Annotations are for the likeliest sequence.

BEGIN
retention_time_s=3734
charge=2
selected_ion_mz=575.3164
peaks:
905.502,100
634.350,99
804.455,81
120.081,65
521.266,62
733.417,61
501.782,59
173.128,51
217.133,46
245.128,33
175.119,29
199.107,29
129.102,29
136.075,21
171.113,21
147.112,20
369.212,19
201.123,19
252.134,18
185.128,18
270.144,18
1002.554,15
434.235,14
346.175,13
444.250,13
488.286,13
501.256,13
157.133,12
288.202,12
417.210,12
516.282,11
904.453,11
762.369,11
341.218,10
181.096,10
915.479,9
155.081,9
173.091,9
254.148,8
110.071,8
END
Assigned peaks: 905.502 (y9), 634.350 (y6), 804.455 (y8), 120.081 (immonium F), 521.266 (y5), 733.417 (y7), 501.782 (y10++), 173.128 (int LS-CO), 217.133 (a2), 245.128 (b2), 175.119 (y1), 199.107 (int PT), 171.113 (int AV), 369.212 (int PTAV), 201.123 (int LS), 252.134 (y5-H2O++), 270.144 (int PTA), 1002.554 (y10), 434.235 (y4), 346.175 (b3), 444.250 (y9-H2O++), 488.286 (a5), 417.210 (b4), 516.282 (b5), 181.096 (int PT-H2O), 155.081 (int TA-H2O), 173.091 (int TA)
Plausible peptides: {"FPTAVLSTSAR": "confident, 99%"}
PTMs: none | Monoisotopic mass: 1148.6190 Da | Explained intensity: 84% | Protein match: 26S proteasome non-ATPase regulatory subunit 1 homolog (AXG93_2458s1040, A0A176VH78) | Position in protein: 935-945 | Taxon: Marchantia polymorpha | Residues the ladder does not order: T8-A10

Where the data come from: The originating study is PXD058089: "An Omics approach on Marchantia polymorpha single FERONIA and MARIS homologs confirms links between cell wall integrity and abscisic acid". Biological source: Marchantia polymorpha. Experimental condition: run type: fraction series; material: thallus with rhizoids; pooled conditions: Tak-1, Tak-2, Mpfer-1, Mpmri-1; extract: strong cation exchange fractionation; fraction: SCX fraction 8. Digested with trypsin. MS2 spectra: HCD, acquired on Q Exactive Plus.